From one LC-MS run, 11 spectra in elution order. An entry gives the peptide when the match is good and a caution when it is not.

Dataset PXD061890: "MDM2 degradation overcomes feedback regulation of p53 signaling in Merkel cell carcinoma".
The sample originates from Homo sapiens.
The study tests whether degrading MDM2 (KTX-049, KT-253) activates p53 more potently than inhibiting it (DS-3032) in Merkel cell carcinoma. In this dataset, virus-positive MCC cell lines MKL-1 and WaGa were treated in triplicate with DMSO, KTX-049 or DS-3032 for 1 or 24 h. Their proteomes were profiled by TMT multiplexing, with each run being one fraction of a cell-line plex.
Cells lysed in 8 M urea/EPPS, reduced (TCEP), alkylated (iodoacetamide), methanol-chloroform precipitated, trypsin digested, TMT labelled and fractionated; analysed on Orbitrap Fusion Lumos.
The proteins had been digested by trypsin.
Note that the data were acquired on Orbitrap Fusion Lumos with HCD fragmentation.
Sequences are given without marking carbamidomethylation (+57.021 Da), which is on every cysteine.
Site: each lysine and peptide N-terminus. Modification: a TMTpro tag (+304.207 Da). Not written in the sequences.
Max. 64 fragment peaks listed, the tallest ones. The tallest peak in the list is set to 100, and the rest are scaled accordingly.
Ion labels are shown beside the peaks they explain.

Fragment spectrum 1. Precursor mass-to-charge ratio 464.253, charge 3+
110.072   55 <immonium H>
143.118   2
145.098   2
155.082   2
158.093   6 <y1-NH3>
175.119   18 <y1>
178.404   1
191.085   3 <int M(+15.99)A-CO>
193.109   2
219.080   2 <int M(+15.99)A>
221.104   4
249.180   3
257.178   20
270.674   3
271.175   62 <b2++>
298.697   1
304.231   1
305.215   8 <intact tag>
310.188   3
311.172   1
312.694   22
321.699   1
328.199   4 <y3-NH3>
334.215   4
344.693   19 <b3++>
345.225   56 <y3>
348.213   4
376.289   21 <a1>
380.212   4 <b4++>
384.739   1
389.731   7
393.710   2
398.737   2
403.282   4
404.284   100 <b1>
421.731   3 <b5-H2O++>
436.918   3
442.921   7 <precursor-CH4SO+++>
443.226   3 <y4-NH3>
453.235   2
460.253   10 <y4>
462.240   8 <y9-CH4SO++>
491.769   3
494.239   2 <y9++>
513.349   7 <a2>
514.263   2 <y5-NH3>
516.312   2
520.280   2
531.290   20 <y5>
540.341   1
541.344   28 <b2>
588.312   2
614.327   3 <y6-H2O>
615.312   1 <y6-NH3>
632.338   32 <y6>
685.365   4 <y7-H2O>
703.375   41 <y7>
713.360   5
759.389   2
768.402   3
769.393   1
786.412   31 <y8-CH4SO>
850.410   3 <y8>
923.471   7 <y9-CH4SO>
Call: VHM(+15.99)ATADGLR
Est. probability: 0.99

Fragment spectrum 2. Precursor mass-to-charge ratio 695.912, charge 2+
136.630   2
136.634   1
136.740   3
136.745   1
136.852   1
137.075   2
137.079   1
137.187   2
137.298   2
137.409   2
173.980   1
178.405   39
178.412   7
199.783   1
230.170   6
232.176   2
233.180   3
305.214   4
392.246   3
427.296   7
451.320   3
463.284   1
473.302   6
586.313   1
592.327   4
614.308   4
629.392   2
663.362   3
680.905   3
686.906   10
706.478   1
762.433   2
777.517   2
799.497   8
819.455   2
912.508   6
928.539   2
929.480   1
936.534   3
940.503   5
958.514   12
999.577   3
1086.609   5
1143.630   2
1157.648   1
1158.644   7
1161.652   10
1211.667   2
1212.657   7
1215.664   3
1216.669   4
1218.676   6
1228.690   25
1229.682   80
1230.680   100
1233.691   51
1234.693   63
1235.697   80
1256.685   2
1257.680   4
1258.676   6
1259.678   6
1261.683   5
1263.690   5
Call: not identified

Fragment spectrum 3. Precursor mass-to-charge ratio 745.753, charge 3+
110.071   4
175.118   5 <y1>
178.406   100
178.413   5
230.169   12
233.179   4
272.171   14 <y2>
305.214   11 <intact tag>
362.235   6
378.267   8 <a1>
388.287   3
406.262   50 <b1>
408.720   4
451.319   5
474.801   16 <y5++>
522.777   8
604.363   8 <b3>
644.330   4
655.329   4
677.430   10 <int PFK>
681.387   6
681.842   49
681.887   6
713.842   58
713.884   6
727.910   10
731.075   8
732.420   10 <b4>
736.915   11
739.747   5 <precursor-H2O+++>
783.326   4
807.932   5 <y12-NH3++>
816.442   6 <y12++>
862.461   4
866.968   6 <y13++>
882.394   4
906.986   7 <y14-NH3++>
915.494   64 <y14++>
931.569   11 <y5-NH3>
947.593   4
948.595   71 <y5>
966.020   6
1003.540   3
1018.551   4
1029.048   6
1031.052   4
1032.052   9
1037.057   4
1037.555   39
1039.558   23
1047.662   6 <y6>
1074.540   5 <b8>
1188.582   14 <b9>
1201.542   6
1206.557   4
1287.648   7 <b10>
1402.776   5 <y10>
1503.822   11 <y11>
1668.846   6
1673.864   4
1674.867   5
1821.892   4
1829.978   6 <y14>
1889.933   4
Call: TPTQTN(-17.03)GSNVPFKPR
Est. probability: 0.45
Competing matches: TPTQTNGSN(-17.03)VPFKPR (confidence 0.05); TPTQ(-17.03)TNGSNVPFKPR (confidence 0.05)

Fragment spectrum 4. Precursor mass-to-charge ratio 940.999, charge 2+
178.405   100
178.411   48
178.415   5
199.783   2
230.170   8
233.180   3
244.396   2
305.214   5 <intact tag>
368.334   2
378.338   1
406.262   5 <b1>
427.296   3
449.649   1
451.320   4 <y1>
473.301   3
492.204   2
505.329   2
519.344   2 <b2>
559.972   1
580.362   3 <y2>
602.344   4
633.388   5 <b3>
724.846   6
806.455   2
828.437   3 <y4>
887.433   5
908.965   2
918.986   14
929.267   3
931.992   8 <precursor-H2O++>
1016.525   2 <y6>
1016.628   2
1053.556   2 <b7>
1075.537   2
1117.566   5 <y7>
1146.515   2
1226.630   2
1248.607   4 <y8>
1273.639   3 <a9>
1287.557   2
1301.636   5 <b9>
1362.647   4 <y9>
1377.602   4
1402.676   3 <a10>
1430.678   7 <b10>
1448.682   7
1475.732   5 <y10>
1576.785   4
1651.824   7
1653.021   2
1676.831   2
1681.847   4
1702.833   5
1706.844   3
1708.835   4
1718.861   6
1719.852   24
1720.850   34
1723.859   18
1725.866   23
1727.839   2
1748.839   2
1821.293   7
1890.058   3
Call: TLNMTTSPEEK with a sodium ion in place of a proton (+21.982 Da); the site is not settled
Est. probability: 0.40

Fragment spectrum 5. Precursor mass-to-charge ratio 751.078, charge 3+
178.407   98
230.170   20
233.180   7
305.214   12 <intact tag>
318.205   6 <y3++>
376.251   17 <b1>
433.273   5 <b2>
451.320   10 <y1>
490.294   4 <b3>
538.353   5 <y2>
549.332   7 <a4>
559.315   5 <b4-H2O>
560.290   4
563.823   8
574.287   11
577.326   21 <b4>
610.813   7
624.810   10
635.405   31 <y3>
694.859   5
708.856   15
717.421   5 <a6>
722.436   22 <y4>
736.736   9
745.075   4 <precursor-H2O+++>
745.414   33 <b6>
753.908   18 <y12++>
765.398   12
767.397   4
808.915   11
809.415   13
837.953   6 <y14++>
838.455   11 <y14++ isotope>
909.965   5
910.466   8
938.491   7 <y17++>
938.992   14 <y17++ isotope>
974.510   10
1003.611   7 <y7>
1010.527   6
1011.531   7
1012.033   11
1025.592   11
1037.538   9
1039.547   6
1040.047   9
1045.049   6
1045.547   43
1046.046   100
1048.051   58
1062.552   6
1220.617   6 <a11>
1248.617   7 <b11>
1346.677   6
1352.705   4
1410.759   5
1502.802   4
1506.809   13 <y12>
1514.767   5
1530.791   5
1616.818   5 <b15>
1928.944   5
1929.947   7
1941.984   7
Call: AGGSPAPGPETPAISPSK + a sodium ion in place of a proton (+21.982 Da) (site open)
Est. probability: 0.90

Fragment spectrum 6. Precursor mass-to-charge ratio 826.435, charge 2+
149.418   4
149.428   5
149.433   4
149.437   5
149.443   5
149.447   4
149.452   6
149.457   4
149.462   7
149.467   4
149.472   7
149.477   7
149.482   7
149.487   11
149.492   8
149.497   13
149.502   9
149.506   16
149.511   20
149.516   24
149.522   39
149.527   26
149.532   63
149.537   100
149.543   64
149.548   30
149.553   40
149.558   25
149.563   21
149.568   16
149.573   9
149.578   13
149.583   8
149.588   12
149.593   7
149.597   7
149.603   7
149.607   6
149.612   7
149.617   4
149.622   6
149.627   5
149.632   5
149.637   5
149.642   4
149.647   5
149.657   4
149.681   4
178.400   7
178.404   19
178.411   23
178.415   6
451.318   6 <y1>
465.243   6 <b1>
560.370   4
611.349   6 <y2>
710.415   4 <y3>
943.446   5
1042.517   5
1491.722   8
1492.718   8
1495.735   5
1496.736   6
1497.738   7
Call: CFACVVCK
Est. probability: 0.30

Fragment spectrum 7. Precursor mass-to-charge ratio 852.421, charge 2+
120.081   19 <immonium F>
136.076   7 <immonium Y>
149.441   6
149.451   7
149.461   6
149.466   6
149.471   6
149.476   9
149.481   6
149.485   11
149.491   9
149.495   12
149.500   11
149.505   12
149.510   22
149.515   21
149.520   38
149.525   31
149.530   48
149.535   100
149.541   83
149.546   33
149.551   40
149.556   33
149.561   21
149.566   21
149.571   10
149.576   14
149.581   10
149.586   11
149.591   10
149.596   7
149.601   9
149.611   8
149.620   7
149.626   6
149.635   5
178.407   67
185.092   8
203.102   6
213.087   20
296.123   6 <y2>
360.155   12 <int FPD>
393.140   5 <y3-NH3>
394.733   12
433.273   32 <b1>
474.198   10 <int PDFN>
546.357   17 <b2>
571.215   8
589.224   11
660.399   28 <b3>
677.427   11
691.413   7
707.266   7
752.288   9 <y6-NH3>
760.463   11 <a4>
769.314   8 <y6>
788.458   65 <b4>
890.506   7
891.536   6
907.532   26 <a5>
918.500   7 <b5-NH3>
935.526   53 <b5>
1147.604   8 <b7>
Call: QLNQFPDFNNY
Est. probability: 0.99

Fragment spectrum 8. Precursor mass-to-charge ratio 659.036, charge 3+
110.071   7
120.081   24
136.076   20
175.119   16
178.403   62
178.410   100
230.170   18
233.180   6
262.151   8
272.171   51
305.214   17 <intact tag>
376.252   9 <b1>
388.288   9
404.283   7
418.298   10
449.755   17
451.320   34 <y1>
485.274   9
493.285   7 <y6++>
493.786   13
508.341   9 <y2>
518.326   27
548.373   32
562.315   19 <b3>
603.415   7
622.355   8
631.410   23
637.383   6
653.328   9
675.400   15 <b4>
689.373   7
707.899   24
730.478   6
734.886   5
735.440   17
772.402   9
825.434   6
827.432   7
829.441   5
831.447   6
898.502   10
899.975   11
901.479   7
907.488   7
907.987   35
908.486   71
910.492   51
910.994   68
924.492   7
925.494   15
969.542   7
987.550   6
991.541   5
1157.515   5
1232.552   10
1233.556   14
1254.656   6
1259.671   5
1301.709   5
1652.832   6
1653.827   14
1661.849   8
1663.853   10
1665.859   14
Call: AADISLDNLVEGK + a sodium ion in place of a proton (+21.982 Da) (site open)
Est. probability: 0.40

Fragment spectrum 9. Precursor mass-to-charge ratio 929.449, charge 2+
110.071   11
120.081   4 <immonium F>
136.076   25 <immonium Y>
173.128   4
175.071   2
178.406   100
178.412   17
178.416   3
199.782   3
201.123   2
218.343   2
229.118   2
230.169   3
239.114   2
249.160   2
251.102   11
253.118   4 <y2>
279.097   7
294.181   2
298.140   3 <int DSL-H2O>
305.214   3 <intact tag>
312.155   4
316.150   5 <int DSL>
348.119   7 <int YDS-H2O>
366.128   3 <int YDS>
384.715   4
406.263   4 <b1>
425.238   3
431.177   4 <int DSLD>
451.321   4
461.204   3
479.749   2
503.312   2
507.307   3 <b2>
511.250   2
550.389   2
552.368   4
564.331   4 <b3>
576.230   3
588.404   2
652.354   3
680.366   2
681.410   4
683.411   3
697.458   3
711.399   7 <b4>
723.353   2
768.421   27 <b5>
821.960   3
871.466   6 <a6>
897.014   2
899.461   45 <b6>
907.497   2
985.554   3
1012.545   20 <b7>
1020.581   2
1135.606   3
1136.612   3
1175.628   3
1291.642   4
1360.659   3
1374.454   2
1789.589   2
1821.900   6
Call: TTGFGMIYDSLDYA
Est. probability: 0.99

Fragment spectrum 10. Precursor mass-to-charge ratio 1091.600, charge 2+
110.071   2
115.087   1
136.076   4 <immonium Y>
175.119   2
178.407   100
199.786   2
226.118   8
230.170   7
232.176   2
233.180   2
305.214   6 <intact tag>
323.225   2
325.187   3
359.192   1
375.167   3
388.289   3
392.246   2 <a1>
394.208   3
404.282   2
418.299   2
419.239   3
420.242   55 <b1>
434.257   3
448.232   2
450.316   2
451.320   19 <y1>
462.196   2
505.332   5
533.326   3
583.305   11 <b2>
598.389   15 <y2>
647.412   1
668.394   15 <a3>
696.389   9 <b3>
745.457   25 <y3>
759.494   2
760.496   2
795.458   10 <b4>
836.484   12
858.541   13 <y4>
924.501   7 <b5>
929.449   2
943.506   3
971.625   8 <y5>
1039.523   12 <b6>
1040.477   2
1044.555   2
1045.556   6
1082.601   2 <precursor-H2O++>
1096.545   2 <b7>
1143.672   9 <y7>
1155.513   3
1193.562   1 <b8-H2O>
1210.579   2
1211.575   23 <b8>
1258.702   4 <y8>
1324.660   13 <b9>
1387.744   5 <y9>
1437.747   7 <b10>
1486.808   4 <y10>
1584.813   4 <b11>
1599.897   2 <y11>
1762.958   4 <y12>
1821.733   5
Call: N(+0.98)YIVEDGDIIFFK
Est. probability: 0.99

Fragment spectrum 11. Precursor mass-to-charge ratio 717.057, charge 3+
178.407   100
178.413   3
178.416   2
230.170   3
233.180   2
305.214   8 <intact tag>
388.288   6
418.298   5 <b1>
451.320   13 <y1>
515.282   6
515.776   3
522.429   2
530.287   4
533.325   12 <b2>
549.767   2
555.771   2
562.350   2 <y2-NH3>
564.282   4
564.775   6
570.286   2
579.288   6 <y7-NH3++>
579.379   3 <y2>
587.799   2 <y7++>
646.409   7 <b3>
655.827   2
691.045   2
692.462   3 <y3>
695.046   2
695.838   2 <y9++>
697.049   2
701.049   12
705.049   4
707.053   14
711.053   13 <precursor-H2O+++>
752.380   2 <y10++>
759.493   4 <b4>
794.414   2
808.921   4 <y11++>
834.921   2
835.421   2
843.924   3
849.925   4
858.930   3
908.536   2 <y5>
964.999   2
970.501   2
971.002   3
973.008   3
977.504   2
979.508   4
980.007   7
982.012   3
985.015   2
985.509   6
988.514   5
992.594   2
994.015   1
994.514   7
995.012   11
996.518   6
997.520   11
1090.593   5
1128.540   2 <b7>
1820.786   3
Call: LDIISEDISELQK and a calcium ion in place of two protons (+37.947 Da), position not fixed by the fragments
Est. probability: 0.90